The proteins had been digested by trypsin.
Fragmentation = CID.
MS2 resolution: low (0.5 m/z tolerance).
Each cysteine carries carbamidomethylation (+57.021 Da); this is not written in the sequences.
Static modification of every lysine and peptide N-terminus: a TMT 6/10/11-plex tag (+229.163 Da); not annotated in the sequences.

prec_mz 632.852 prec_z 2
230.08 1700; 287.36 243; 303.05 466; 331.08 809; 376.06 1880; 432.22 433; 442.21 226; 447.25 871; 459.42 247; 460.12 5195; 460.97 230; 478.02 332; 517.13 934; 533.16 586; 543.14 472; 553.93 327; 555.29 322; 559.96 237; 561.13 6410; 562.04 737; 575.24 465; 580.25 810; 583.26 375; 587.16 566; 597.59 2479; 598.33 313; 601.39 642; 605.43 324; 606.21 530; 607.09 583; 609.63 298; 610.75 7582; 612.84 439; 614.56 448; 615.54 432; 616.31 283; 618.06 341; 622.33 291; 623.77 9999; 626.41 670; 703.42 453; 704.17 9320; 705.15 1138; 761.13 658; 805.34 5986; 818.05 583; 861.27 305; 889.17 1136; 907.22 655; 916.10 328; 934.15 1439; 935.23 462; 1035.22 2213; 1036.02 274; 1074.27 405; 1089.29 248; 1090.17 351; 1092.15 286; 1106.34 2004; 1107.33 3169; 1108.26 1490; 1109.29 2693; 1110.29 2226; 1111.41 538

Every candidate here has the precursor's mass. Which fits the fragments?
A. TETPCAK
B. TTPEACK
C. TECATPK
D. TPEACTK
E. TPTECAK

(A)
Matching the b and y ions to the spectrum gives 11 for A, 6 for B, 6 for C, 4 for D and 7 for E.

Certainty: confident
Identified fragments: a1 (303.05); b1 (331.08); y1 (376.06); a2 (432.22); b2-H2O (442.21); y2 (447.25); b2 (460.12); b2 13C (460.97); a3 (533.16); b3-H2O (543.14); b3 (561.13); b3 13C (562.04); y3 (607.09); precursor-H2O++ (623.77); y4 (704.17); y4 13C (705.15); y5 (805.34); a6 (861.27); b6 (889.17); y6 (934.15); y6 13C (935.23)